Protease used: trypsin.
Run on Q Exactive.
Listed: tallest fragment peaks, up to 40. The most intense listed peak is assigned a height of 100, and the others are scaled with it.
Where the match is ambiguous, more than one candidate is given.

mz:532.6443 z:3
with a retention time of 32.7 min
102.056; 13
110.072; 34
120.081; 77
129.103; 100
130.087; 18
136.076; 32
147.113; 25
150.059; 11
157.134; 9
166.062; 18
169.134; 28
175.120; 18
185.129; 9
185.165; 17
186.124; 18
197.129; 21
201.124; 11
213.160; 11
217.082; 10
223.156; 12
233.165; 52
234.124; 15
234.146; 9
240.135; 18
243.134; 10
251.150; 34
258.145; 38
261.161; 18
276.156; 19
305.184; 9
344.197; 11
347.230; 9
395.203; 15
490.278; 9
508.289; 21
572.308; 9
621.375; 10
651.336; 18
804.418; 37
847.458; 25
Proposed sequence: LHGSLIKPVFLDEK
Estimated probability: 99%
Explained intensity: 71%; Observed mass: 1594.911 Da
Peak annotations:
| m/z | ion |
|---|---|
| 147.11 | y1 |
| 276.16 | y2 |
| 651.34 | y5 |
| 847.46 | y7 |
| 251.15 | b2 |
| 395.20 | b4 |
| 508.29 | b5 |
| 621.38 | b6 |
| 129.10 | y1-H2O |
| 130.09 | y1-NH3 |
| 258.15 | y2-H2O |
| 490.28 | b5-H2O |
| 223.16 | a2 |
| 169.13 | PV-CO internal |
| 197.13 | PV internal |
| 201.12 | SL internal |
| 233.17 | FL-CO internal |
| 261.16 | FL internal |
| 344.20 | PVF internal |
| 572.31 | PVFLD internal |
| 102.06 | Imm-E |
| 110.07 | Imm-H |
| 120.08 | Imm-F |